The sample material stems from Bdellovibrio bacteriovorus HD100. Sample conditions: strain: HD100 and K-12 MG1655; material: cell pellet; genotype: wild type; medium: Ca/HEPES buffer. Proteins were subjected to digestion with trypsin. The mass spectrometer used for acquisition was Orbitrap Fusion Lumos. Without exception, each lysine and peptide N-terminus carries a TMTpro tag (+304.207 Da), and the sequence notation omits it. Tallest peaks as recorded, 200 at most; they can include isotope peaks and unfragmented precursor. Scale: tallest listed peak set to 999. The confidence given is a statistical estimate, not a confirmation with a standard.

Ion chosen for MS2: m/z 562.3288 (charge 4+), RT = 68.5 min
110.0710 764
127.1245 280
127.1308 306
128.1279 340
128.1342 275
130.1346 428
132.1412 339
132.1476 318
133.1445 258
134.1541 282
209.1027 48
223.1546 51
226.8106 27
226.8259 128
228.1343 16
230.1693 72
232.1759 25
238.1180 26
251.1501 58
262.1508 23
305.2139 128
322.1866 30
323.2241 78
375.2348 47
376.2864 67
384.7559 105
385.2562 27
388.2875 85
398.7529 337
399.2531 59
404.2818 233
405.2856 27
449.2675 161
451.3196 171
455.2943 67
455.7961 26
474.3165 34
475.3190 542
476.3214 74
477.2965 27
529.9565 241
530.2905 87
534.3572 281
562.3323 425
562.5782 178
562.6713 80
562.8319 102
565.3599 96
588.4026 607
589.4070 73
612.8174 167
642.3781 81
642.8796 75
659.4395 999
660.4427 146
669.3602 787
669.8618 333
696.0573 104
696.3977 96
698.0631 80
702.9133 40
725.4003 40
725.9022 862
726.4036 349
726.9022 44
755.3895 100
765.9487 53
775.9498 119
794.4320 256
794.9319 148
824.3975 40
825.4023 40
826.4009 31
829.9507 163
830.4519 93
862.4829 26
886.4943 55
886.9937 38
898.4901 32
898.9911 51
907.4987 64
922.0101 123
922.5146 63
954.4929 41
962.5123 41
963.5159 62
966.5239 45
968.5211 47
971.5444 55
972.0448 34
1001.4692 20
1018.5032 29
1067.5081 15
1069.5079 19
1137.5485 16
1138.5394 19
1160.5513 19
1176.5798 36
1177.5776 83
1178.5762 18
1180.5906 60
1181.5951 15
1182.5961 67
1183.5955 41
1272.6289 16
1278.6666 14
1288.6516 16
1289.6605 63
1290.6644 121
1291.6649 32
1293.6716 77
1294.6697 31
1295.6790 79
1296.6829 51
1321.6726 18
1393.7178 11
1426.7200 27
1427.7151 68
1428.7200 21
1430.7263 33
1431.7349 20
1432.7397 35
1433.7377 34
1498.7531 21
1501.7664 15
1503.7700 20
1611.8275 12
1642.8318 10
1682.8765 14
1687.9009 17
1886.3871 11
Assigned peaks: immonium H = 110.0710, tag reporter = 127.1245, tag reporter = 127.1308, tag reporter = 128.1279, tag reporter = 128.1342, tag reporter = 130.1346, tag reporter = 132.1412, tag reporter = 132.1476, tag reporter = 133.1445, tag reporter = 134.1541, int(AH) = 209.1027, int(HL-28) = 223.1546, int(LN) = 228.1343, int(HL) = 251.1501, cleaved tag = 305.2139, int(LAH) = 322.1866, a1 = 376.2864, b5^2 = 398.7529, b5^2 isotope = 399.2531, b1 = 404.2818, b1 isotope = 405.2856, y1 = 451.3196, b6^2 = 455.2943, b6^2 isotope = 455.7961, b2 = 475.3190, b2 isotope = 476.3214, y10^3 = 529.9565, y10^3 isotope = 530.2905, y2 = 565.3599, b3 = 588.4026, b3 isotope = 589.4070, y7^2 = 612.8174, b4 = 659.4395, b4 isotope = 660.4427, y8^2 = 669.3602, y8^2 isotope = 669.8618, b10-17^2 = 702.9133, y9^2 = 725.9022, y9^2 isotope = 726.4036, y9^2 2nd isotope = 726.9022, b11^2 = 775.9498, y10^2 = 794.4320, y10^2 isotope = 794.9319, y11^2 = 829.9507, y11^2 isotope = 830.4519, y12^2 = 886.4943, y12^2 isotope = 886.9937, b13^2 = 898.4901, b13^2 isotope = 898.9911, y13^2 = 922.0101, y13^2 isotope = 922.5146, y5 = 954.4929
Proposed peptide: VALAHLLNREEMNK
Match probability: 99%
PTMs: only the fixed ones | Elemental formula: C86[13C]14H170N24[15N]4O27S | Intensity explained: 72% | Precursor neutral mass: 2245.286 Da | Order not shown by the fragments: N8-R9